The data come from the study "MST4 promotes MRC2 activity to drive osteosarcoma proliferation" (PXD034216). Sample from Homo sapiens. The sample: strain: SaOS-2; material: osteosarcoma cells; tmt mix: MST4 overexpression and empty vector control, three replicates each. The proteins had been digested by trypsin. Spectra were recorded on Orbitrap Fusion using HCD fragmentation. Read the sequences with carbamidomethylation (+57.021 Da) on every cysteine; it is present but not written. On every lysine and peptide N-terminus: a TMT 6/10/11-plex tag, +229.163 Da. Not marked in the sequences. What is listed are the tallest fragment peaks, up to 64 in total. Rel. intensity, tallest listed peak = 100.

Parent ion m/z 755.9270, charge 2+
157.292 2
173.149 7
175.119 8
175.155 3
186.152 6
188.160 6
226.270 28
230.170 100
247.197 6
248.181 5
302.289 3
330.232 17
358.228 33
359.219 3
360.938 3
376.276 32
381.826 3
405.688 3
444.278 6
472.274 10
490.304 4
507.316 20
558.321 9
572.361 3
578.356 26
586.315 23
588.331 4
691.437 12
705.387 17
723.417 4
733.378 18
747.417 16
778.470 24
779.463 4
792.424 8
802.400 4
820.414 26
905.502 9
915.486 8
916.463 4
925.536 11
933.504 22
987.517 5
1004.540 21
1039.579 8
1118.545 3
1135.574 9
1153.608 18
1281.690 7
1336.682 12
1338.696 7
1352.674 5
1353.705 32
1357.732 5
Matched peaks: 376.276 -> y1, 507.316 -> y2, 578.356 -> y3, 691.437 -> y4, 778.470 -> y5, 925.536 -> y6, 1039.579 -> y7, 358.228 -> b1, 472.274 -> b2, 586.315 -> b3, 733.378 -> b4, 820.414 -> b5, 933.504 -> b6, 1004.540 -> b7, 1135.574 -> b8, 802.400 -> b5-H2O, 915.486 -> b6-H2O, 916.463 -> b6-NH3, 987.517 -> b7-NH3, 1118.545 -> b8-NH3, 330.232 -> a1, 444.278 -> a2, 558.321 -> a3, 705.387 -> a4, 792.424 -> a5, 905.502 -> a6, 747.417 -> prec-NH3^2, 230.170 -> tag ion
Likeliest peptide: QNNFSLAMK
Confidence: 99%
Runners-up: none
Error: +1.0 ppm; Share of listed intensity explained: 73%; Backbone bonds with an ion: 8 of 8; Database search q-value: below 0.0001; Species: Homo sapiens; Order taken from the database: none